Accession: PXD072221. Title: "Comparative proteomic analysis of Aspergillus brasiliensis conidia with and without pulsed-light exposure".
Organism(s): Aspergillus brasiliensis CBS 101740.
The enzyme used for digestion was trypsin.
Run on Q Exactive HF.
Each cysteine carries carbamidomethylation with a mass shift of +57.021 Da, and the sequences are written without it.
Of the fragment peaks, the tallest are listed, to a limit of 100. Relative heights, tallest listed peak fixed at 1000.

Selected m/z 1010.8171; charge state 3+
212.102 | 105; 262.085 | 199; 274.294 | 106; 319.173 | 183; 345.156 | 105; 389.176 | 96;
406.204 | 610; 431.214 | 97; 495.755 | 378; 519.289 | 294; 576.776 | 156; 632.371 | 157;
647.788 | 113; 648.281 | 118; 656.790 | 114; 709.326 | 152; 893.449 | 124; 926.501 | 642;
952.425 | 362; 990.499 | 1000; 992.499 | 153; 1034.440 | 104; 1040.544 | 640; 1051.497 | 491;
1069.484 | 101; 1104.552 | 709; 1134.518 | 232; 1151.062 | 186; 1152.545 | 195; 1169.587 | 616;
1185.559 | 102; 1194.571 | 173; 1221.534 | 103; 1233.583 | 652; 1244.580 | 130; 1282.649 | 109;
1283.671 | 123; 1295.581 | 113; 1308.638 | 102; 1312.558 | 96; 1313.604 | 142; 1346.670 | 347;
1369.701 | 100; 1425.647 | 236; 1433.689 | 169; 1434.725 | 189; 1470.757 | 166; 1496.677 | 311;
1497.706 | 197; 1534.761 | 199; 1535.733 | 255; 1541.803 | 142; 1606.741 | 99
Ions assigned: int. NP (212.102) | int. TC (262.085) | y3 (319.173) | int. CLA (345.156) | y4-NH3 (389.176) | y4 (406.204) | int. TSLE (431.214) | y9(2+) (495.755) | y5 (519.289) | b11(2+) (576.776) | y6 (632.371) | b12-H2O(2+) (647.788) | b12-NH3(2+) (648.281) | b12(2+) (656.790) | b7 (709.326) | y8 (893.449) | y9-CH4SO (926.501) | b9 (952.425) | y9 (990.499) | y10-CH4SO (1040.544) | b10 (1051.497) | b20(2+) (1069.484) | y10 (1104.552) | b11-H2O (1134.518) | b11 (1152.545) | y11-CH4SO (1169.587) | y11 (1233.583) | b12 (1312.558) | y12 (1346.670) | y13-CH4SO (1369.701) | b13 (1425.647) | y13 (1433.689) | y14-CH4SO (1470.757) | b14 (1496.677) | y14 (1534.761)
Best candidate: GTLEGHNGWVTCLATSLENPNM(+15.99)LLSGSR
Probability correct: 0.99
Not ruled out: none found
Modified residues: oxidation on M22
Monoisotopic mass: 3029.4335 Da
Mass error: -1.3 ppm
Backbone bonds with an ion: 17 of 27
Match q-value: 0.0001
Protein: Uncharacterized protein (ASPBRDRAFT_39823, A0A1L9USF9)
Position in protein: 9-36
Precursor neutral mass: 3029.429 Da
Residues whose order the peaks leave open: G1-N7, G8-W9, N21-M22, G26-R28